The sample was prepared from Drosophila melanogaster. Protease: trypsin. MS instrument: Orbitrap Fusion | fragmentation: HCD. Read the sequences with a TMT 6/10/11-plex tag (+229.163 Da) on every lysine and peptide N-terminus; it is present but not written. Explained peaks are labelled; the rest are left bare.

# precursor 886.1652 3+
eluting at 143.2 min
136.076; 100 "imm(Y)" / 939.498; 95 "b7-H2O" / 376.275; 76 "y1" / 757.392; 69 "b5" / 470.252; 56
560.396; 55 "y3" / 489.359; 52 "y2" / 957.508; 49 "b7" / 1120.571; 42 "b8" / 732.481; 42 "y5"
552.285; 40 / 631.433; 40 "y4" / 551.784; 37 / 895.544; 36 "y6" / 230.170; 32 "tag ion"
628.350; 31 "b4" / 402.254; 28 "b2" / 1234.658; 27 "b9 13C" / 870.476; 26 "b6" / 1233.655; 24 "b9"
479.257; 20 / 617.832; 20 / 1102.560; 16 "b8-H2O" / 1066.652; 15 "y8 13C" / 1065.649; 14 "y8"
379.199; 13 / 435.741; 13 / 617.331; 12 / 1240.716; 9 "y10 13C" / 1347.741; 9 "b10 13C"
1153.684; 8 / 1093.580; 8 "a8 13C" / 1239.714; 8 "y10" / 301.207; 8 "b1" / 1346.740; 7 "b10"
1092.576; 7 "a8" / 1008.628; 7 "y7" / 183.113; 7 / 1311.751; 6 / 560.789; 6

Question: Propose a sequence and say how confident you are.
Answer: ATPEELSYLLASSGLYTAALK
Confidence in the match: 99%